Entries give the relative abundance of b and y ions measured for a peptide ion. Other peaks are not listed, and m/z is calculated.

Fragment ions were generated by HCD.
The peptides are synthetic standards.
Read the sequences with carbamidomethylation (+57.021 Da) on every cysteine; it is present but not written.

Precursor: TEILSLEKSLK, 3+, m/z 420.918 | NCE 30
147.113 14 <y(1)>
231.098 47 <b(2)>
238.166 1 <y(4)^2+>
260.197 4 <y(2)>
302.687 1 <y(5)^2+>
344.182 5 <b(3)>
347.229 15 <y(3)>
359.229 6 <y(6)^2+>
402.745 28 <y(7)^2+>
459.287 35 <y(8)^2+>
475.324 15 <y(4)>
515.829 17 <y(9)^2+>
580.350 6 <y(10)^2+>
604.366 25 <y(5)>
717.451 23 <y(6)>
804.483 100 <y(7)>
917.567 32 <y(8)>

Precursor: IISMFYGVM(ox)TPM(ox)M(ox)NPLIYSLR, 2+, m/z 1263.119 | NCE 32
175.119 32 <y(1)>
227.175 13 <b(2)>
288.203 10 <y(2)>
314.207 33 <b(3)>
375.235 54 <y(3)>
538.298 100 <y(4)>
592.316 9 <b(5)>
651.382 31 <y(5)>
683.846 9 <y(11)^2+>
812.401 9 <b(7)>
861.519 36 <y(7)>
975.562 14 <y(8)>
1122.598 7 <y(9)>
1366.686 28 <y(11)>
1467.733 15 <y(12)>

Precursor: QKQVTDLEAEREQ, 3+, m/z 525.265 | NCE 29
147.076 5 <y(1)>
257.161 2 <b(2)>
276.119 1 <y(2)>
281.135 1 <y(4)^2+>
293.171 1 <b(5)^2+>
316.654 9 <y(5)^2+>
350.685 7 <b(6)^2+>
381.175 1 <y(6)^2+>
385.219 5 <b(3)>
407.227 5 <b(7)^2+>
432.220 15 <y(3)>
437.717 4 <y(7)^2+>
471.748 4 <b(8)^2+>
484.288 3 <b(4)>
507.267 1 <b(9)^2+>
545.754 1 <y(9)^2+>
561.263 35 <y(4)>
585.336 2 <b(5)>
632.300 100 <y(5)>
649.839 1 <b(11)^2+>
700.362 16 <b(6)>
714.360 4 <b(12)^2+>
723.365 2 <y(12)^2+>
761.342 55 <y(6)>
813.446 4 <b(7)>
874.427 7 <y(7)>
942.489 2 <b(8)>
989.453 6 <y(8)>
1090.501 1 <y(9)>